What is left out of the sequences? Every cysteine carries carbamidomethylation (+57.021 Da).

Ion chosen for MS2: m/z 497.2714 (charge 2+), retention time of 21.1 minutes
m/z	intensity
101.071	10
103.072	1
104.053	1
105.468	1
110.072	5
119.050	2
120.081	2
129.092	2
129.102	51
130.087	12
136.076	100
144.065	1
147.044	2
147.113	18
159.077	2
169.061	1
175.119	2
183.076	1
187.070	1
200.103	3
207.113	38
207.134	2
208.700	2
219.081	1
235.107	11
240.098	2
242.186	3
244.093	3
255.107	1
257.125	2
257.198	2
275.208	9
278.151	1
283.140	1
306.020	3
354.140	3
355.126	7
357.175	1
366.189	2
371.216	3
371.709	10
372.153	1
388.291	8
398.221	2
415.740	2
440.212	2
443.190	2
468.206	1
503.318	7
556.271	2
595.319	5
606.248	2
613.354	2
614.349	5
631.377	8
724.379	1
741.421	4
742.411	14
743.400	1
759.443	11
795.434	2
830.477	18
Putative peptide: YAQQDLKK
Probability: 99%
Modified residues: none | Chemical formula: C44H72N12O14 | Monoisotopic mass: 992.5291 Da | Mass error: -0.9 ppm | Share of listed intensity explained: 81% | Bonds covered: 7 of 7 | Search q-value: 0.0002 | Organism: Homo sapiens | Neutral mass: 992.528 Da | Residues whose order the peaks leave open: none
Fragment ions:
ion	m/z
y1	147.113
y2	275.208
y3	388.291
y4	503.318
y5	631.377
y7	830.477
y7++	415.740
b2	235.107
b5	606.248
y1-H2O	129.102
y1-NH3	130.087
y2-H2O	257.198
y5-NH3	614.349
y6-H2O	741.421
y6-NH3	742.411
y6-H2O++	371.216
y6-NH3++	371.709
a2	207.113
internal AQ	200.103
internal LK	242.186
internal QD	244.093
internal QQ	257.125
internal QDL	357.175
internal QQD	372.153
internal AQQD	443.190
immonium Q	101.071
immonium Y	136.076

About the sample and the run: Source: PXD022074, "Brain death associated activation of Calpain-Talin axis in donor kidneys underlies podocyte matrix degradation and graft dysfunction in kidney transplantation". Species of origin: Homo sapiens. Recorded for this sample: run type: fraction series; material: kidney cortex biopsy, pooled; fraction: gel slice 17. Digestion of the proteins employed trypsin. Measurements were performed with Q Exactive HF as the instrument.